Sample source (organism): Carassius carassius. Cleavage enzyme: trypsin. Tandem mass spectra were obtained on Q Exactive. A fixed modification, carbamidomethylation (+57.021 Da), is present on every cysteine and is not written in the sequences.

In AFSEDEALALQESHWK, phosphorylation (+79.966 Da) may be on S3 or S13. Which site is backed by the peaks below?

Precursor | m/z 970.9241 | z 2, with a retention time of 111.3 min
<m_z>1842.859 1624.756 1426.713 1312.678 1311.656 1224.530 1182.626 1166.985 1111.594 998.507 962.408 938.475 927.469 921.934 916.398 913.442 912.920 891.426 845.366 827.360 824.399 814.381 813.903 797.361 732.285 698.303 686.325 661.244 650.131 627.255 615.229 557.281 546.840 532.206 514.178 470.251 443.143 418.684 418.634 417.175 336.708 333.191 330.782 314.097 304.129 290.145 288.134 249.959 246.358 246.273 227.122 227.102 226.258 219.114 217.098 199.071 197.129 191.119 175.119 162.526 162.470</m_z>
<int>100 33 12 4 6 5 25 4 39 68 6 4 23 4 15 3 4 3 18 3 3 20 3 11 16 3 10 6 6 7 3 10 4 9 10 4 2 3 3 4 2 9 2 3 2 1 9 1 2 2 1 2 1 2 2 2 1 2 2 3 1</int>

Localization to S3 is in line with y(8) at 998.507, y(9) at 1111.594 and y(10) at 1182.626; localization to S13 is not. Site assignment: S3 (AFS[+79.9663]EDEALALQESHWK).

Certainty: 99%
Fragment ions:
333.191 → y(2)
470.251 → y(3)
557.281 → y(4)
686.325 → y(5)
814.381 → y(6)
927.469 → y(7)
998.507 → y(8)
1111.594 → y(9)
1182.626 → y(10)
1311.656 → y(11)
1426.713 → y(12)
219.114 → b(2)
797.361 → y(6)-NH3
1624.756 → y(14)-H3PO4
288.134 → b(3)-H3PO4
417.175 → b(4)-H3PO4
532.206 → b(5)-H3PO4
661.244 → b(6)-H3PO4
732.285 → b(7)-H3PO4
845.366 → b(8)-H3PO4
916.398 → b(9)-H3PO4
191.119 → a(2)
921.934 → precursor-H3PO4++
962.408 → precursor-NH3++